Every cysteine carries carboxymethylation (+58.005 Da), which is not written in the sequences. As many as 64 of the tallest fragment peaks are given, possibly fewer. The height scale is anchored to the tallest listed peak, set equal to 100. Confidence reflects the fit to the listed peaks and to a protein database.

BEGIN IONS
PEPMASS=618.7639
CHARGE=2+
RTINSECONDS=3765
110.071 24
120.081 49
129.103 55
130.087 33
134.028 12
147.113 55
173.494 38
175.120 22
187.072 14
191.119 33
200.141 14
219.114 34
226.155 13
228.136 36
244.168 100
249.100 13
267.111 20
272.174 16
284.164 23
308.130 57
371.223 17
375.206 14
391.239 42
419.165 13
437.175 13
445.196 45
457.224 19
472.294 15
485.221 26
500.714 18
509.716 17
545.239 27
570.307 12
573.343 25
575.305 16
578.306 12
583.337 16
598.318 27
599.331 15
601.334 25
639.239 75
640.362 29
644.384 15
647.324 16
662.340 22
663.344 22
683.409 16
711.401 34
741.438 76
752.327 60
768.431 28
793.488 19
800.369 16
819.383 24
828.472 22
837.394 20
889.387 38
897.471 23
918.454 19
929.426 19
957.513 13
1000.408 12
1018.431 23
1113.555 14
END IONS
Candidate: FAEHISDECK
Match probability: 99%
Chemical formula: C52H77N13O20S
Mass error: +0.3 ppm
Intensity explained: 46%
Bonds covered: 8 of 9
Protein match: Large ribosomal subunit protein uL3 (RPL3, P39023)
Taxon: Homo sapiens
Stretches of unproven order: S6-D7
Assignments:
| m/z | ion |
|---|---|
| 147.113 | y1 |
| 308.130 | y2 |
| 437.175 | y3 |
| 639.239 | y5 |
| 752.327 | y6 |
| 889.387 | y7 |
| 445.196 | y7++ |
| 1018.431 | y8 |
| 509.716 | y8++ |
| 545.239 | y9++ |
| 219.114 | b2 |
| 485.221 | b4 |
| 598.318 | b5 |
| 800.369 | b7 |
| 929.426 | b8 |
| 129.103 | y1-H2O |
| 130.087 | y1-NH3 |
| 419.165 | y3-H2O |
| 1000.408 | y8-H2O |
| 500.714 | y8-H2O++ |
| 191.119 | a2 |
| 457.224 | a4 |
| 570.307 | a5 |
| 110.071 | immonium H |
| 120.081 | immonium F |

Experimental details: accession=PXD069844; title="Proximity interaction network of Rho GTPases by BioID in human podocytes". Source species: Homo sapiens. Recorded for this sample: material: immortalized podocytes, streptavidin pulldown; treatment: BioID bait Cdc42; genotype: wild type. The proteins were cleaved with trypsin. The data come from Orbitrap Fusion.